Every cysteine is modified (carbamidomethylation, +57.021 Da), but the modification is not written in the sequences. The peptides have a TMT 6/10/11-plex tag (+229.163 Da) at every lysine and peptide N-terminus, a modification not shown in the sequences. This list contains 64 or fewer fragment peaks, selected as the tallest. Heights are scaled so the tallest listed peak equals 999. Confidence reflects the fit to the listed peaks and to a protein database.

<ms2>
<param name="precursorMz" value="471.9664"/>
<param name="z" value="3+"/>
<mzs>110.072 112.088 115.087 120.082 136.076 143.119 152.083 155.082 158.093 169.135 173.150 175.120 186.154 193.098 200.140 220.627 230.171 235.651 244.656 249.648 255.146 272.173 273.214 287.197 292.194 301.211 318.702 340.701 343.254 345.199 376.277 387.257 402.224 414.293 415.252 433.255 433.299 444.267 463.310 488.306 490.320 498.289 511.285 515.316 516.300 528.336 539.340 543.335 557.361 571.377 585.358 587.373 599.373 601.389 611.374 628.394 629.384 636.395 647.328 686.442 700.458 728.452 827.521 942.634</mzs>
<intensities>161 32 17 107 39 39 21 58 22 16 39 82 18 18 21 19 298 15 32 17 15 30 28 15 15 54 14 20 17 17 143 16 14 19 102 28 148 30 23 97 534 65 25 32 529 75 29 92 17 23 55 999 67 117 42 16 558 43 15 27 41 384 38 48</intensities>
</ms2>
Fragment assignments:
- y1 +K, 376.277
- y2 +G, 433.299
- y3 +G, 490.320
- y4 +P, 587.373
- y5 +V, 686.442
- b1 +A, 301.211
- b2 +N, 415.252
- b3 +T, 516.300
- b4 +I, 629.384
- b5 +V, 728.452
- b6 +V, 827.521
- b3-18, 498.289
- b4-18, 611.374
- a1, 273.214
- a2, 387.257
- a3, 488.306
- a4, 601.389
- a5, 700.458
- internal PG, 155.082
- cleaved tag, 230.171
Call: ANTIVVPGGK
ID confidence: firm, 99%
PTMs: only the fixed ones; Theoretical neutral mass: 1412.8757 Da; Error: +1.2 ppm; Bond coverage: 9 of 9; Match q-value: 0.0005; Protein's organism: Cupriavidus necator; Residues whose order the peaks leave open: none

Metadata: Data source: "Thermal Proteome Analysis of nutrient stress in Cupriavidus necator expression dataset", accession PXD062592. This sample is of Cupriavidus necator H16 origin. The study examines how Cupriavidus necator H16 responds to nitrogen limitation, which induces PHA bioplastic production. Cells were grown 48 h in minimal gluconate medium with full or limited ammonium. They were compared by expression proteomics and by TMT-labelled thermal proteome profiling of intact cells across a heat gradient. The sample: strain: H16; material: cells. The digestion used trypsin. The peptides were measured on Q Exactive. Peaks come from MaxQuant's processed lists, in which most multiply charged fragments are given as 1+.